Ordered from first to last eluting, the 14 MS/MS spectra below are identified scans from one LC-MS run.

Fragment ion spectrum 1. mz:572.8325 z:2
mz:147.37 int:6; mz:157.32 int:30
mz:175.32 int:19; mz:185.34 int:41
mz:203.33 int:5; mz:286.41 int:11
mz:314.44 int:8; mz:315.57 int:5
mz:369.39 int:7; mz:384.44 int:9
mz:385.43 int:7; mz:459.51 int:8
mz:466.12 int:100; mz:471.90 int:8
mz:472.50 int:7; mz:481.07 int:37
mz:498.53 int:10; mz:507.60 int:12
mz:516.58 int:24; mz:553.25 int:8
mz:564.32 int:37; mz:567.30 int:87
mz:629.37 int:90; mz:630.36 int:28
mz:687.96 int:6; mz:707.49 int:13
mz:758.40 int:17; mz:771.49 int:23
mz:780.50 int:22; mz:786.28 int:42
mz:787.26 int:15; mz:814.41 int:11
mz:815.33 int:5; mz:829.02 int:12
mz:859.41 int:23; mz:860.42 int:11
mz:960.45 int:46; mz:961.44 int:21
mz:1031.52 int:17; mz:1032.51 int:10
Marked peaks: 629.37 y6, 960.45 y9, 185.34 b2, 481.07 y9++, 157.32 a2, 630.36 y6 iso1, 859.41 y8, 771.49 b8, 961.44 y9 iso1, 758.40 y7, 1031.52 y10, 286.41 b3, 860.42 y8 iso1, 1032.51 y10 iso1, 471.90 y9-H2O++, 369.39 b4-H2O
Possible peptides:
1. IATTEPGTKVK, probability 99%
Elemental formula: C50H89N13O17 | Calculated mass: 1143.6499 Da | Intensity explained: 47% | Bond coverage: 6 of 10

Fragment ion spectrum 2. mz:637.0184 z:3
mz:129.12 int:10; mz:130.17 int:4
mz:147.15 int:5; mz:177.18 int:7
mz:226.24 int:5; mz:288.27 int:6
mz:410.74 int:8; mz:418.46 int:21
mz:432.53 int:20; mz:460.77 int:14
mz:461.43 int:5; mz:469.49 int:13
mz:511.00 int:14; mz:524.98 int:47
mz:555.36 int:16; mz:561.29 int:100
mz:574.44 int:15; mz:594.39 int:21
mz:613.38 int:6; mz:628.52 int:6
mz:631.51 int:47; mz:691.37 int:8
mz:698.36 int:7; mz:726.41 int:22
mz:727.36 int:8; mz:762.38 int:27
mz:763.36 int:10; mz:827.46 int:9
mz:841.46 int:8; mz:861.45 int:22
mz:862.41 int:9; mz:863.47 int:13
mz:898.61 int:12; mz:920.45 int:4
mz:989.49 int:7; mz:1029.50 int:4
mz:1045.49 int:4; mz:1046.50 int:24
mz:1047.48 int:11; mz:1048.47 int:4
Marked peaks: 561.29 y14+++, 524.98 b9++, 762.38 y6, 1046.50 y9, 726.41 b6, 861.45 y7, 574.44 b10++, 460.77 b8++, 863.47 b7, 898.61 y15++, 1047.48 y9 iso1, 763.36 y6 iso1, 129.12 y1-H2O, 862.41 y7 iso1, 841.46 y14++, 691.37 y5, 727.36 b6 iso1, 698.36 a6, 989.49 y8, 613.38 b5, 147.15 y1, 920.45 b8, 1029.50 y9-NH3
Possible peptides:
1. IDDRLIHGQVATRWTK, probability 99%
Elemental formula: C84H137N27O24 | Calculated mass: 1908.0330 Da | Intensity explained: 65% | Bond coverage: 10 of 15

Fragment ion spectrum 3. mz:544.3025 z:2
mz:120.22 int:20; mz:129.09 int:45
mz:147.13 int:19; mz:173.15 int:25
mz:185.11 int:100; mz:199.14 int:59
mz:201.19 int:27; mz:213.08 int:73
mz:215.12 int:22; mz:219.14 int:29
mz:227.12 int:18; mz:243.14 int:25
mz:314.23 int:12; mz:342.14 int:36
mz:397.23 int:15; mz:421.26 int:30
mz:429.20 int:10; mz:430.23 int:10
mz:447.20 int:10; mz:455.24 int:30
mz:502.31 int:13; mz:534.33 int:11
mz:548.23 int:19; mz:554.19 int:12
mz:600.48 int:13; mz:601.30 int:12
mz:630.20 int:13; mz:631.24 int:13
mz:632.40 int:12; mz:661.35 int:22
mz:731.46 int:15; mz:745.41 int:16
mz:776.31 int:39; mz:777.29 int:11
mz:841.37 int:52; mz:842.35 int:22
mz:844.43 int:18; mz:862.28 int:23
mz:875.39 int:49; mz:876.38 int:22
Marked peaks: 185.11 a2, 213.08 b2, 875.39 y8, 129.09 y1-H2O, 776.31 y7, 661.35 y6, 876.38 y8 iso1, 147.13 y1, 548.23 y5, 777.29 y7 iso1, 429.20 y4-H2O or y8-H2O++, 447.20 y4
Possible peptides:
1. LVVDLTENGK, probability 99%
Elemental formula: C47H82N12O17 | Calculated mass: 1086.5921 Da | Intensity explained: 41% | Bond coverage: 6 of 9

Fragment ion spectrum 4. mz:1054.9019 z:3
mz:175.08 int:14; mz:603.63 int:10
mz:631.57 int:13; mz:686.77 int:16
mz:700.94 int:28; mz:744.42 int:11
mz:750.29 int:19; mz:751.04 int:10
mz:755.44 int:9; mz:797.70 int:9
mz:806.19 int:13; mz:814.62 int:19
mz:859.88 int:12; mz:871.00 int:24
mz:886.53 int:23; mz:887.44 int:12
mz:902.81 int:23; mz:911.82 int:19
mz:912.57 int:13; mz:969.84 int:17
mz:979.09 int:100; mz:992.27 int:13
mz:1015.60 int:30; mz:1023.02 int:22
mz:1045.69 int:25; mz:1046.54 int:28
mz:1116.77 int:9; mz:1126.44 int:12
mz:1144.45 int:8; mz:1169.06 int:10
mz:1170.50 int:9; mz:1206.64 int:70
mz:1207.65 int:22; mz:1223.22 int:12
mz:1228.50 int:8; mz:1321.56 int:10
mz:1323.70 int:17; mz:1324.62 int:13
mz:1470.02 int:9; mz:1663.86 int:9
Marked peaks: 979.09 b16++, 1206.64 y12, 700.94 b11++, 871.00 b14++, 1207.65 y12 iso1, 814.62 b13++, 750.29 b12++, 175.08 y1, 1126.44 b9, 1169.06 b20++, 1321.56 y13, 755.44 y7, 1663.86 y16, 1144.45 y21++
Possible peptides:
1. GLKERYELHHHVQITDPAIVAAATLSHR, probability 90%
Elemental formula: C140H224N44O40 | Calculated mass: 3161.6846 Da | Intensity explained: 47% | Bond coverage: 11 of 27

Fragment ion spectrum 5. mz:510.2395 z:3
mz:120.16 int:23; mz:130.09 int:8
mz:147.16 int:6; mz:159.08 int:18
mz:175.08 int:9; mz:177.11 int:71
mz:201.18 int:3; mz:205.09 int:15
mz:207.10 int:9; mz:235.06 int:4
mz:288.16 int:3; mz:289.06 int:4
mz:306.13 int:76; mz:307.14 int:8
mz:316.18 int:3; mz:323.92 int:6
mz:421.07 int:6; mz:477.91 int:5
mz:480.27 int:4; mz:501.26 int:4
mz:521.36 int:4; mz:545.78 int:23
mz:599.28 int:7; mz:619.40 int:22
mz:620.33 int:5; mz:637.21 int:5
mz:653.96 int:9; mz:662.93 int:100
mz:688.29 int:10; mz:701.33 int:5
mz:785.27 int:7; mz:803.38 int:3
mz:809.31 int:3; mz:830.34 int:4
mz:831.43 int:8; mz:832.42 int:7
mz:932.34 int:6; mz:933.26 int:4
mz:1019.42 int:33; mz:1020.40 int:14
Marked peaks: 662.93 y11++, 306.13 y2, 177.11 a2, 120.16 F immonium, 545.78 y9++ or b10-H2O++, 619.40 y10++, 205.09 b2, 688.29 y6, 175.08 y1, 653.96 y11-H2O++, 480.27 y8++, 289.06 y2-NH3, 288.16 y2-H2O, 316.18 y5++, 803.38 y7
Possible peptides:
1. GFSFMRDGPLDMR, probability 99%
Elemental formula: C66H101N19O19S2 | Calculated mass: 1527.6963 Da | Intensity explained: 66% | Bond coverage: 8 of 12

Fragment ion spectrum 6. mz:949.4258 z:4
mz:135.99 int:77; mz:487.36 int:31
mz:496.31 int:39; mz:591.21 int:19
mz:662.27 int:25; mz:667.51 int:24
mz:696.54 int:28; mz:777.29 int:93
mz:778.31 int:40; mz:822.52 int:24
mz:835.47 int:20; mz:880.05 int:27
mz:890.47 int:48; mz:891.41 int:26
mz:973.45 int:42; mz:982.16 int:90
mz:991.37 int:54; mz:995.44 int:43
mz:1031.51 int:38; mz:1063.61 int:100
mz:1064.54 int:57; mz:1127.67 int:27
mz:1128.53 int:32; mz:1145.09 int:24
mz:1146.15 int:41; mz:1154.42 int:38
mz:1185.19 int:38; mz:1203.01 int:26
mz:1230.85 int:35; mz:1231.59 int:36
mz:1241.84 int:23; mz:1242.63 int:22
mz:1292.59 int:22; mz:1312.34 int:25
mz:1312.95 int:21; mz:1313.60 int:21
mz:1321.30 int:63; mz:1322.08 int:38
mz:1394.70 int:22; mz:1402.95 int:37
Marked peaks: 1063.61 y17++, 777.29 b7, 982.16 y16++ or y8, 135.99 Y immonium, 1321.30 y22++, 991.37 b9, 890.47 b8, 778.31 b7 iso1, 496.31 b9++, 1185.19 y19++, 1154.42 b10, 1402.95 y23++, 880.05 y14++, 1127.67 y18++, 891.41 b8 iso1, 662.27 b6, 822.52 y13++ or y20-H2O+++, 1241.84 y20++, 1292.59 y21++ or b22++, 835.47 b15++, 591.21 b5
Possible peptides:
1. REAYAADITYGTNNEYGFDYLRDNM(ox)AFSPEER, probability 90%
Elemental formula: C165H236N44O58S | Calculated mass: 3793.6591 Da | Intensity explained: 61% | Bond coverage: 11 of 31

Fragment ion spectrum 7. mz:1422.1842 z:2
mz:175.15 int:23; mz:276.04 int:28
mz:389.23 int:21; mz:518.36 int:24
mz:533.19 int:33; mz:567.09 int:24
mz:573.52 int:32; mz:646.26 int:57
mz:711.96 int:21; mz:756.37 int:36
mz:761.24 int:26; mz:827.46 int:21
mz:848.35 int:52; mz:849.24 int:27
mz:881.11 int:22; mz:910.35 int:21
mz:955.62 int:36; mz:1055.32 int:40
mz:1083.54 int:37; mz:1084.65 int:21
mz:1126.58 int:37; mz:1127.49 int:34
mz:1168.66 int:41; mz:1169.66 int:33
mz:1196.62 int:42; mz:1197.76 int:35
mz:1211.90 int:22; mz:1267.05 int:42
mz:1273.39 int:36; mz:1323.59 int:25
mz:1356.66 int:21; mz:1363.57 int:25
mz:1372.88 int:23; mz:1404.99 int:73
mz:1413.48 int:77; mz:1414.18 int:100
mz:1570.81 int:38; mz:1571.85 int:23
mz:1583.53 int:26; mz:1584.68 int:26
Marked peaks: 1413.48 parent-H2O++, 646.26 y5, 848.35 y7, 1196.62 b11, 1168.66 a11, 1570.81 b14, 1126.58 y9, 1083.54 b10, 756.37 b7, 955.62 b9, 1273.39 y10, 1197.76 b11 iso1, 276.04 y2, 849.24 y7 iso1, 761.24 y6, 518.36 y4, 1571.85 b14 iso1, 881.11 y14++, 1084.65 b10 iso1, 389.23 y3, 827.46 b8
Possible peptides:
1. STIGRQLAQQLNMEFYDSDQEIEK, probability 99%
Elemental formula: C121H191N33O44S | Calculated mass: 2842.3443 Da | Intensity explained: 53% | Bond coverage: 13 of 23

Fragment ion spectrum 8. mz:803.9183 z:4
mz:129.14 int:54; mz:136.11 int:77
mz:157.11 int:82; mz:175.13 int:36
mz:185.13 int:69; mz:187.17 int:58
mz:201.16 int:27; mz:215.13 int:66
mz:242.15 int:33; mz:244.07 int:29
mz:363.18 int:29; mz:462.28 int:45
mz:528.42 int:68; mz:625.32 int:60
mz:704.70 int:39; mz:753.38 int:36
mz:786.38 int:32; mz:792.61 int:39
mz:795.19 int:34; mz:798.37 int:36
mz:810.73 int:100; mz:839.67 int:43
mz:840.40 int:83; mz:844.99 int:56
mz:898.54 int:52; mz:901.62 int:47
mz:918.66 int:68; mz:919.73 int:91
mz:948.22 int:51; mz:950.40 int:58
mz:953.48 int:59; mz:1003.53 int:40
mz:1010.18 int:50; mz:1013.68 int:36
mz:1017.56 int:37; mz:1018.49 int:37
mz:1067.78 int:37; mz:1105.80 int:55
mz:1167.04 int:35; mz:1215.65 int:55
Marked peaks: 840.40 y7, 157.11 a2 or y1-H2O, 136.11 Y immonium, 185.13 b2, 625.32 y5, 1105.80 b21++, 462.28 y4, 1003.53 y8, 704.70 y19+++, 175.13 y1, 1013.68 b28+++, 753.38 y6, 363.18 y3, 244.07 y2-H2O
Possible peptides:
1. AIIDTAQFLKEQGKVPAVANDYSQYVTSR, probability 90%
Elemental formula: C143H226N38O46 | Calculated mass: 3211.6513 Da | Intensity explained: 35% | Bond coverage: 9 of 28

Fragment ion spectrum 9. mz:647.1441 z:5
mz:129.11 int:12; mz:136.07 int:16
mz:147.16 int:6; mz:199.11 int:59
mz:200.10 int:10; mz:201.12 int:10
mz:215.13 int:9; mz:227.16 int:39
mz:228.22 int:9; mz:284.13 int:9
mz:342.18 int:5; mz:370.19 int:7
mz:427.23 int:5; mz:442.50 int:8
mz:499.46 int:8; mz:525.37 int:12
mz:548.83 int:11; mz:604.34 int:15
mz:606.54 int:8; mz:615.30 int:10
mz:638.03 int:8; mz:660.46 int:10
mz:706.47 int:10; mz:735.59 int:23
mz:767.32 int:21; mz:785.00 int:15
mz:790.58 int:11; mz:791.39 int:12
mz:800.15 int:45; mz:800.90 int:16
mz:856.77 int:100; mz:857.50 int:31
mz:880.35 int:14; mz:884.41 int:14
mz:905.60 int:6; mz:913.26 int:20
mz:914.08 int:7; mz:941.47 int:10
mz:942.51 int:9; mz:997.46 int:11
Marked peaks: 767.32 b6, 136.07 Y immonium, 604.34 b5, 785.00 y21+++, 880.35 b7, 884.41 y7, 790.58 y14++, 997.46 y8, 548.83 y9++, 706.47 y12++, 660.46 y5, 499.46 y8++, 905.60 y16++
Possible peptides:
1. MRTSQYLLSTLKETPADAEVISHQLMLR, probability 90%
Elemental formula: C140H235N39O44S2 | Calculated mass: 3230.6792 Da | Intensity explained: 25% | Bond coverage: 10 of 27

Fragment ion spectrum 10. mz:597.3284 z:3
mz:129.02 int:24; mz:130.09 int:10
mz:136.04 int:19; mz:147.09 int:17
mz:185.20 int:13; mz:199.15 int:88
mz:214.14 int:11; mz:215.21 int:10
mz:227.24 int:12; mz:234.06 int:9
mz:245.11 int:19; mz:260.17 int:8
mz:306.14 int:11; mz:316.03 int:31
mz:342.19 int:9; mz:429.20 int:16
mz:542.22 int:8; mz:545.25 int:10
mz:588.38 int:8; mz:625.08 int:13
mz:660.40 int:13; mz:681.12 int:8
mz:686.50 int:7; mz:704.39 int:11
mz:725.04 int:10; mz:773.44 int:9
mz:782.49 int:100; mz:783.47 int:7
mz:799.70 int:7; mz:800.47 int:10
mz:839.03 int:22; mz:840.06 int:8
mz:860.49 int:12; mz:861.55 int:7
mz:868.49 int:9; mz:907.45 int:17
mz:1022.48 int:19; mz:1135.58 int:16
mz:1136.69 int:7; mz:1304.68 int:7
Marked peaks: 782.49 y13++, 199.15 a2, 129.02 y1-H2O, 839.03 y14++, 1022.48 y8, 136.04 Y immonium, 147.09 y1, 907.45 y7, 1135.58 y9, 660.40 y11++, 625.08 y10++, 227.24 b2, 725.04 y12++, 545.25 y4, 342.19 b3, 773.44 y13-H2O++, 260.17 y2, 542.22 b5, 1136.69 y9 iso1
Possible peptides:
1. LIDEALLDQYARELK, probability 99%
Elemental formula: C80H132N20O26 | Calculated mass: 1788.9622 Da | Intensity explained: 65% | Bond coverage: 11 of 14

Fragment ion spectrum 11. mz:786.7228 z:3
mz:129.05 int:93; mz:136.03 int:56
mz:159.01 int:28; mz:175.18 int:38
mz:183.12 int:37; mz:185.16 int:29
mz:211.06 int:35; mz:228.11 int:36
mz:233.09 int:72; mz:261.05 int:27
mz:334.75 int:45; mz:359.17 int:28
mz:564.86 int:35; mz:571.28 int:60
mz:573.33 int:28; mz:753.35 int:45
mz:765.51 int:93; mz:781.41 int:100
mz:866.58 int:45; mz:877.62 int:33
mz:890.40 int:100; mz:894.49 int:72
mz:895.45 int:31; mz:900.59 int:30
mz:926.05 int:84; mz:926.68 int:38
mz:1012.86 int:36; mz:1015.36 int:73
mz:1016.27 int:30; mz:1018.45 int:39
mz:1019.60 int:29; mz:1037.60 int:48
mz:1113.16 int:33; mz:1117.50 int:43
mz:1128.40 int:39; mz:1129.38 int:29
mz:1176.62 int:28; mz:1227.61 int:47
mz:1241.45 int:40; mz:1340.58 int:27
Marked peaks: 890.40 y9, 129.05 y1-H2O, 765.51 y15++, 1015.36 b9, 1037.60 y20++, 1117.50 y11, 1241.45 b11, 1018.45 y10, 1128.40 b10, 564.86 b10++, 1016.27 b9 iso1, 1019.60 y10 iso1, 1129.38 b10 iso1, 159.01 W immonium, 573.33 y6, 1340.58 b12
Possible peptides:
1. HM(ox)GWTEAADLIVKGMEGAINAK, probability 90%
Elemental formula: C102H164N28O32S2 | Calculated mass: 2357.1508 Da | Intensity explained: 42% | Bond coverage: 8 of 21

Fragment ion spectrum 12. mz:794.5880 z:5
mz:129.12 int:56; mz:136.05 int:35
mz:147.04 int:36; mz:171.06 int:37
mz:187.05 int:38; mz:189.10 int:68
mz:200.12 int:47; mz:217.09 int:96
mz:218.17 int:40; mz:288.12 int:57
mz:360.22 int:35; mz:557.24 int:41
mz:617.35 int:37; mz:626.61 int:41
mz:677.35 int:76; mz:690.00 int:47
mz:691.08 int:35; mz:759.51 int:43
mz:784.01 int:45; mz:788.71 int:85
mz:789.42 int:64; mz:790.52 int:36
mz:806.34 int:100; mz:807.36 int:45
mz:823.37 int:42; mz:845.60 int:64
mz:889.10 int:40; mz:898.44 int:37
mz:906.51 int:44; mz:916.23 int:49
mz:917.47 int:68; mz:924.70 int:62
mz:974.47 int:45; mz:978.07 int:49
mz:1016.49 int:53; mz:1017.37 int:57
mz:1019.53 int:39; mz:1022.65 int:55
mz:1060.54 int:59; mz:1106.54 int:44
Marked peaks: 806.34 y8, 217.09 b2, 677.35 y7, 189.10 a2, 845.60 y16++, 288.12 b3, 1017.37 y27+++, 129.12 y1-H2O, 200.12 y2-H2O, 807.36 y8 iso1, 1106.54 y11 or b10, 218.17 y2, 1019.53 y10, 147.04 y1, 136.05 Y immonium, 360.22 y4
Possible peptides:
1. SEALAYREADFDILEWRVDHFADLSNVESVMAAAK, probability 90%
Elemental formula: C176H266N46O57S | Calculated mass: 3967.9051 Da | Intensity explained: 44% | Bond coverage: 10 of 34

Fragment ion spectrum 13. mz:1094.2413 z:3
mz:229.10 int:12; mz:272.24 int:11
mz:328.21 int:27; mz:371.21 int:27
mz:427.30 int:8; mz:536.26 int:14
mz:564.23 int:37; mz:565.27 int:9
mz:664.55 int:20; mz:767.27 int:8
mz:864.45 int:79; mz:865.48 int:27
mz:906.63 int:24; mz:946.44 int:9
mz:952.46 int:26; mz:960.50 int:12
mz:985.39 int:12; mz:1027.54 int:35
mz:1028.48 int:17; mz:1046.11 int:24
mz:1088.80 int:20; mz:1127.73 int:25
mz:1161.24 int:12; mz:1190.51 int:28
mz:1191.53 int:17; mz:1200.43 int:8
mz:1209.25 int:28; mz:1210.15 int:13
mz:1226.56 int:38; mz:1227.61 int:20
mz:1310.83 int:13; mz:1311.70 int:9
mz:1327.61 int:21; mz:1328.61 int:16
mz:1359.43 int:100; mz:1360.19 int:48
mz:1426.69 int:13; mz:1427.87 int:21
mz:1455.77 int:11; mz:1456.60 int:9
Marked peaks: 1359.43 y26++, 864.45 y8, 564.23 b5, 1027.54 y9, 1190.51 y10, 1209.25 b23++ or y22-H2O++, 865.48 y8 iso1, 328.21 b3, 371.21 y3, 952.46 y27+++, 1127.73 b22++, 906.63 y26+++, 1046.11 b21++ or y19-H2O++, 1327.61 y11, 1427.87 y27++, 664.55 y11++, 1191.53 y10 iso1, 1028.48 y9 iso1, 1328.61 y11 iso1, 536.26 a5, 1310.83 y25++, 1161.24 y21++, 229.10 b2, 985.39 y28+++, 960.50 b10, 1455.77 b28++, 272.24 y2, 565.27 b5 iso1, 427.30 b4, 767.27 y7
Possible peptides:
1. DLVVHPGAGNPDGTVLNALLHYYPPIADVPR, probability 90%
Elemental formula: C150H230N40O43 | Calculated mass: 3279.7040 Da | Intensity explained: 79% | Bond coverage: 13 of 30

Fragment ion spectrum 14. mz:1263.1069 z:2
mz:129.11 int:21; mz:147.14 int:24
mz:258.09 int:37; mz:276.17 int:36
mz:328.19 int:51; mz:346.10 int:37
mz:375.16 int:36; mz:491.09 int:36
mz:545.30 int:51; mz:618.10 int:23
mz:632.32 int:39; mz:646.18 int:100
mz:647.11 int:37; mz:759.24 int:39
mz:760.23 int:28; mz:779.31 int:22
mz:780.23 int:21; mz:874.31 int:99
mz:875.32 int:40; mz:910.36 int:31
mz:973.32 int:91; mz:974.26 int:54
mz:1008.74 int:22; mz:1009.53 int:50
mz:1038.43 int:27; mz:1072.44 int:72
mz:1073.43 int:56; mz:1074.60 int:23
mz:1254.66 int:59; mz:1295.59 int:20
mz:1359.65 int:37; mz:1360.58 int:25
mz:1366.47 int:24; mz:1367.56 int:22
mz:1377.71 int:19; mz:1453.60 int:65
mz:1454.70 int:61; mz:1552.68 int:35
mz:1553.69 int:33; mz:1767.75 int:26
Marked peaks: 646.18 b5, 874.31 b7, 973.32 b8, 1072.44 b9, 1453.60 y13, 1454.70 y13 iso1, 1073.43 b9 iso1, 974.26 b8 iso1, 545.30 y5, 875.32 b7 iso1, 632.32 y6, 759.24 b6, 647.11 b5 iso1, 346.10 b3, 258.09 y2-H2O, 1359.65 b12, 276.17 y2, 375.16 y3, 491.09 b4-H2O, 1552.68 y14, 1553.69 y14 iso1, 910.36 y8, 1038.43 y9, 1360.58 b12 iso1, 147.14 y1, 1366.47 y12, 618.10 a5, 1367.56 y12 iso1, 1008.74 y18++, 779.31 y7, 129.11 y1-H2O, 1295.59 y11
Possible peptides:
1. (ac)-AMTYHLDVVSAEQQMFSGLVEK, probability 99%
Elemental formula: C111H173N27O36S2 | Calculated mass: 2524.1978 Da | Intensity explained: 83% | Bond coverage: 18 of 21

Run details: The protease used was trypsin. Which instrument and fragmentation? Orbitrap Fusion and HCD. Expect fragment mass errors of up to 0.5 m/z.